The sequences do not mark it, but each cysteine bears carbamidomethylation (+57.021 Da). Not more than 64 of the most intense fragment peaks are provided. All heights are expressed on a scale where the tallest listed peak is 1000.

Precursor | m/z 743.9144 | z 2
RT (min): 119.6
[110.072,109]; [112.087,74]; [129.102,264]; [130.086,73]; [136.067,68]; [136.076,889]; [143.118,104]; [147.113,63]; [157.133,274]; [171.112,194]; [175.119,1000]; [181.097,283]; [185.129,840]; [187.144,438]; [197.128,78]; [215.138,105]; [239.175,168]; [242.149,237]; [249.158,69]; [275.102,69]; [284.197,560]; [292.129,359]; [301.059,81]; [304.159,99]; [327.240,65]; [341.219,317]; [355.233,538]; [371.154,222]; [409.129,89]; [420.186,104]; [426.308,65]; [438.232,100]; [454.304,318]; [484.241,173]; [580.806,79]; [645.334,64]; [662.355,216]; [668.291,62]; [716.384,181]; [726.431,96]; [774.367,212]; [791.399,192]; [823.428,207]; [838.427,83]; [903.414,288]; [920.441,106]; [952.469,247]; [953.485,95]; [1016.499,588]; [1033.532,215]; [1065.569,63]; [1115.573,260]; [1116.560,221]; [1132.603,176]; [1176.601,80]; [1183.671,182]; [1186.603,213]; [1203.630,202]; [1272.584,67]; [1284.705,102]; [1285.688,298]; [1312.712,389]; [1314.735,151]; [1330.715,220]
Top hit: IAVAVLEETTRER
Confidence: 99%
Other candidates: -
Modified residues: none
Molecular formula: C63H111N19O22
Monoisotopic mass: 1485.8151 Da
Matched intensity: 60%
Observed mass: 1485.814 Da
Peak labels: y1 at 175.119, b2 at 185.129, y8-NH3 at 1016.499, b3 at 284.197, b4 at 355.233, b12 at 1312.712, b5 at 454.304, AVAV internal at 341.219, y11-NH3 at 1285.688, y7-NH3 at 903.414, a2 at 157.133, y9-NH3 at 1115.573, AVA internal at 242.149, y5 at 662.355, y8 at 1033.532, y10-NH3 at 1186.603, y6-NH3 at 774.367, y10 at 1203.630, AV internal at 171.112, y6 at 791.399, b11 at 1183.671, y9 at 1132.603, y7 at 920.441, AV-CO internal at 143.118, y11-H2O at 1284.705, y2 at 304.159, immonium R-NH3 at 112.087, a4 at 327.240, a5 at 426.308, y5-NH3 at 645.334

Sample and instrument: The sample analysed here came from Homo sapiens. Sample conditions: strain: HEK293T; material: cells; method: Q Exactive, data-dependent MS/MS. The proteins underwent trypsin digestion. These are HCD spectra.